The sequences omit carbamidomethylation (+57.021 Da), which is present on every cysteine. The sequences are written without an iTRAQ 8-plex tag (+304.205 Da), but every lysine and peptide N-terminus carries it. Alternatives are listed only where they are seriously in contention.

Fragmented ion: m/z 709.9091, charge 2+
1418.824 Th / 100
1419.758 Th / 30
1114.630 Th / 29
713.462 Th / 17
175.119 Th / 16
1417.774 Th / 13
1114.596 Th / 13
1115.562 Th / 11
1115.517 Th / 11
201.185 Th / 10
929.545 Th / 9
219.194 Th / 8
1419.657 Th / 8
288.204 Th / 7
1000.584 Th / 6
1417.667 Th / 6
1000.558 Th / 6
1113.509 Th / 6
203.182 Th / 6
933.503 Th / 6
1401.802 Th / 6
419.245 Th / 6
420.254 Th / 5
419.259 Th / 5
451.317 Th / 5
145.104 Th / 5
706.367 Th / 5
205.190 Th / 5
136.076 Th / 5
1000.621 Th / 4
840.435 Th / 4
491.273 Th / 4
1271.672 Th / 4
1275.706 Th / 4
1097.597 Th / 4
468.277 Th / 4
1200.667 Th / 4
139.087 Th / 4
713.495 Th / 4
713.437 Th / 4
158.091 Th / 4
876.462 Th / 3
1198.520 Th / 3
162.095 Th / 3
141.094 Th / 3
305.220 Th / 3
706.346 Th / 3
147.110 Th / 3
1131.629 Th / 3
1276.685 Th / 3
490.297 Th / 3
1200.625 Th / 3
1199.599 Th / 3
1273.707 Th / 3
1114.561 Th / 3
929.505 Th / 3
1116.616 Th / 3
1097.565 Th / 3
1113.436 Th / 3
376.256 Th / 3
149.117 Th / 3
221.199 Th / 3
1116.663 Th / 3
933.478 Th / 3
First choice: NATDAVGVVLR
Certainty: almost certain
Calculated mass: 1417.8196 Da
Precursor error: -11.2 ppm
Cleavages seen: 7 of 10
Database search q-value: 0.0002
From protein: Small ribosomal subunit protein mS29 (DAP3, A0ABI7WXA9)
Location: 279-289
Species: Felis catus
Observed mass: 1417.804 Da
Stretches of unproven order: T3-D4, A5-V6
Peak assignments: 158.091 is y1-NH3 | 175.119 is y1 | 288.204 is y2 | 419.259 is b1 | 490.297 is b2 | 706.367 is b4 | 713.462 is y7 | 876.462 is b6 | 929.545 is y9 | 933.503 is b7 | 1000.584 is y10 | 1114.596 is b9-NH3 | 1131.629 is b9 | 1418.824 is parent

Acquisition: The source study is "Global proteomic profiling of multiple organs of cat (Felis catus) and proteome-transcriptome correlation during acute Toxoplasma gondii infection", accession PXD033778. The specimen is from Felis catus. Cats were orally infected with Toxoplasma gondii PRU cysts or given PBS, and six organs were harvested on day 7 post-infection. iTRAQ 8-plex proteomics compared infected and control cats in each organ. Recorded for this sample: time: 7 days post-infection. The proteins were cleaved with trypsin. Source instrument: TripleTOF 5600.